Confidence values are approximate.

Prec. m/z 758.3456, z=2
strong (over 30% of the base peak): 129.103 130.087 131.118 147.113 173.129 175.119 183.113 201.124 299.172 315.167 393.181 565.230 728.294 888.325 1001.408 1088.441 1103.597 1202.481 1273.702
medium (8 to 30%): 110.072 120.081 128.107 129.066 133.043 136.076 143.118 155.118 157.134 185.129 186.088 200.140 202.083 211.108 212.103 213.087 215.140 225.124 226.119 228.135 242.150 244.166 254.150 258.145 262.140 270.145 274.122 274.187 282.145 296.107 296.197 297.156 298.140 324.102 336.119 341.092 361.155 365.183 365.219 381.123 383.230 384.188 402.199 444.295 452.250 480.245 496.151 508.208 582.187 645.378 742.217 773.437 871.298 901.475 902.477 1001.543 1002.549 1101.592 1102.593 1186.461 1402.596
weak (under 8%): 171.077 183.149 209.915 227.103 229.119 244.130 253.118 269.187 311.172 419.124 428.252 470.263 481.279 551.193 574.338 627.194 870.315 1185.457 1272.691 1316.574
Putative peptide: ISLNSLC[Carbamidomethyl]YGDMDK
How sure: 0.99
Modified residues: carbamidomethylation on C7 | Chemical formula: C63H102N16O23S2 | Precursor mass error: +1.4 ppm | Share of listed intensity explained: 59% | Backbone bonds with an ion: 12 of 12 | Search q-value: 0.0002 | Source protein: Copine-3 (Cpne3, Q8BT60) | Order not shown by the fragments: none
What each peak is: 147.113 (y1); 262.140 (y2); 393.181 (y3); 508.208 (y4); 565.230 (y5); 728.294 (y6); 888.325 (y7); 1001.408 (y8); 1088.441 (y9); 1202.481 (y10); 1402.596 (y12); 201.124 (b2); 428.252 (b4); 129.103 (y1-H2O); 130.087 (y1-NH3); 244.130 (y2-H2O); 870.315 (y7-H2O); 871.298 (y7-NH3); 1185.457 (y10-NH3); 183.113 (b2-H2O); 296.197 (b3-H2O); 173.129 (a2); 200.140 (internal LN-CO); 202.083 (internal NS); 228.135 (internal LN); 274.122 (internal LC[Carbamidomethyl]); 296.107 (internal C[Carbamidomethyl]Y-CO); 297.156 (internal SLN-H2O); 315.167 (internal SLN); 324.102 (internal C[Carbamidomethyl]Y); 336.119 (internal YGD); 361.155 (internal SLC[Carbamidomethyl]); 381.123 (internal C[Carbamidomethyl]YG); 402.199 (internal SLNS); 419.124 (internal GDMD); 496.151 (internal C[Carbamidomethyl]YGD); 133.043 (C(cam) immonium); 136.076 (Y immonium); 1186.461 (y10-NH3 M+1)
Looks chimeric with: IQGLTVEQAEAVVR, charge 2, m/z 756.93; its peaks: 175.119 (y1); 242.150 (b2); 274.187 (y2); 299.172 (b3); 444.295 (y4); 901.475 (y8); 1101.592 (y10)

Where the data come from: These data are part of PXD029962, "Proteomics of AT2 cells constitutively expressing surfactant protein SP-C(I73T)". The sample was taken from Mus musculus. Experimental condition: strain: C57BL/6J; material: isolated lung alveolar type 2 cells; genotype: Sftpc I73T knock-in (I73T/CreERT). The enzyme used for digestion was trypsin. Instrument: Q Exactive HF; fragmentation: HCD.